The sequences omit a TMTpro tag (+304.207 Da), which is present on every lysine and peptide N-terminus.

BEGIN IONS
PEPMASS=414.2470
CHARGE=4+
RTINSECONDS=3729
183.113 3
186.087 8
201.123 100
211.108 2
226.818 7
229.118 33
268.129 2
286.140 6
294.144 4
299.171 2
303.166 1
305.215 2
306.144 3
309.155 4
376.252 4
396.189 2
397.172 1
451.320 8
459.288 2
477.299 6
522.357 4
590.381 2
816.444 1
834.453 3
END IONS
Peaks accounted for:
y1: 451.320
y2: 522.357
b1: 376.252
b2: 477.299
b3: 590.381
b5: 834.453
b2-H2O: 459.288
b5-H2O: 816.444
cleaved tag: 305.215
Call: ATLEDLGQAK, high
Mods: only the fixed ones
Calculated monoisotopic mass: 1652.9594 Da
Precursor mass error: -0.3 ppm
Backbone bonds with an ion: 6 of 9
Measured neutral mass: 1652.959 Da
Residues the ladder does not order: E4-D5, L6-Q8

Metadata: For digestion, trypsin was used. Instrument = Orbitrap Fusion Lumos.